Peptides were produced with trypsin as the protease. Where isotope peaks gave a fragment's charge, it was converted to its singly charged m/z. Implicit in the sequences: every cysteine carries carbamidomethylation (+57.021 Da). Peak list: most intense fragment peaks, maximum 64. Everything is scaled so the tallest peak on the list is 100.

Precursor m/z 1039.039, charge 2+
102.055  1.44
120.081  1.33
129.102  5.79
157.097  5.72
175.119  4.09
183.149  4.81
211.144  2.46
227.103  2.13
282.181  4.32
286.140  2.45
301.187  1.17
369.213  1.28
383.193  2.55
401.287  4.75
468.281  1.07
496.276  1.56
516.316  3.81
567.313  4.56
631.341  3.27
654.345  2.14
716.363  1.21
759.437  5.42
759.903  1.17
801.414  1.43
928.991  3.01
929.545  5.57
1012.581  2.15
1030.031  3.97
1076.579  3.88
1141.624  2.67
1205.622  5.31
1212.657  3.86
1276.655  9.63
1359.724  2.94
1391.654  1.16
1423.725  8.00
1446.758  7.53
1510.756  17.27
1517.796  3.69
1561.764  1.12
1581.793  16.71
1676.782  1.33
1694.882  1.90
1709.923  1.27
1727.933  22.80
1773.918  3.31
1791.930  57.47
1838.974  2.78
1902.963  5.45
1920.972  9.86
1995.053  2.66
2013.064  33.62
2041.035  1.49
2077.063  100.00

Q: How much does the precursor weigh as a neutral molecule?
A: Evaluating 2 × (m/z − 1.00728) gives 2076.063 Da.

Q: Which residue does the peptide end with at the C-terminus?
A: R (arginine).

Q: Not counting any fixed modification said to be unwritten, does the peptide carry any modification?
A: Yes, modified as follows: oxidation on M11.

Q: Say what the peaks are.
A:
175.119  y1 +R
401.287  y3 +LL
516.316  y4 +D
631.341  y5 +D
759.437  y6 +K
929.545  y8 +GI
1076.579  y9 +M(ox)
1205.622  y10 +E
1276.655  y11 +A
1423.725  y12 +F
1510.756  y13 +S
1581.793  y14 +A
1694.882  y15 +I
1791.930  y16 +P
1920.972  y17 +E
157.097  b2 +GV
286.140  b3 +E
383.193  b4 +P
496.276  b5 +I
567.313  b6 +A
654.345  b7 +S
801.414  b8 +F
1561.764  b15
1676.782  b16 +D
1902.963  b18 +LL
1012.581  y9-CH4SO
1141.624  y10-CH4SO
1212.657  y11-CH4SO
1359.724  y12-CH4SO
1446.758  y13-CH4SO
1517.796  y14-CH4SO
1727.933  y16-CH4SO
1773.918  y16-H2O
129.102  a2
468.281  a5
1030.031  precursor-H2O^2+
2077.063  precursor
183.149  int(PI-CO)
211.144  int(PI)
227.103  int(EP)
282.181  int(PIA)
369.213  int(PIAS)
102.055  imm E
120.081  imm F

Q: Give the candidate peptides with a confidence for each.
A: GVEPIASFAEM(ox)GIKDDLLR
Posterior probability: 99%

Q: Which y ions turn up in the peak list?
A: y1, y3, y4, y5, y6, y8, y9, y10, y11, y12, y13, y14, y15, y16 and y17.

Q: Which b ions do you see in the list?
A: b2, b3, b4, b5, b6, b7, b8, b15, b16 and b18.